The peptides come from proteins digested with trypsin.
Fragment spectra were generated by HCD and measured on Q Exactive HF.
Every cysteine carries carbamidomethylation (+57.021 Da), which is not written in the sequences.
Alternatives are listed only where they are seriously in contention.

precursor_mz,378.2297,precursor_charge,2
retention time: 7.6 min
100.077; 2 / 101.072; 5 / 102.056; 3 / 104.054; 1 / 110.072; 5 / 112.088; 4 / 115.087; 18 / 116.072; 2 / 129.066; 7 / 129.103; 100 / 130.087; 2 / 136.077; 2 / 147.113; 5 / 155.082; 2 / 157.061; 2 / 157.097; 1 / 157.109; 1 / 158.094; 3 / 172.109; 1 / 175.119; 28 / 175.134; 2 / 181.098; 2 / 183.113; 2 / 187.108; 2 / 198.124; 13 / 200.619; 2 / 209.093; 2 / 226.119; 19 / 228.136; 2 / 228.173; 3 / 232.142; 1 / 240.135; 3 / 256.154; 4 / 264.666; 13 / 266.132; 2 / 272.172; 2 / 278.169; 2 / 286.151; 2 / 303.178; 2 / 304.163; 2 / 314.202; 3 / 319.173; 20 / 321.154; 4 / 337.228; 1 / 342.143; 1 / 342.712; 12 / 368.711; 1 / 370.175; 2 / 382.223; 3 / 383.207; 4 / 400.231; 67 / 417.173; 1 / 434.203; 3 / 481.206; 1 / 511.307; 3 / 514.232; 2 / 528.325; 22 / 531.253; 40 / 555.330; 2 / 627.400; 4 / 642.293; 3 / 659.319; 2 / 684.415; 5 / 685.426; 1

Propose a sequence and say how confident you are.
AGVKPQR (99%)

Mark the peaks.
y1	175.119
y2	303.178
y3	400.231
y4	528.325
y4²⁺	264.666
y5	627.400
y5²⁺	314.202
y6	684.415
y6²⁺	342.712
b2	129.066
b3	228.136
y1-H2O	157.109
y1-NH3	158.094
y2-NH3	286.151
y3-H2O	382.223
y3-NH3	383.207
y4-NH3²⁺	256.154
a2	101.072
Imm-R-NH3	112.088

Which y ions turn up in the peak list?
y1, y2, y3, y4, y5 and y6.

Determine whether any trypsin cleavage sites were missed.
There are none.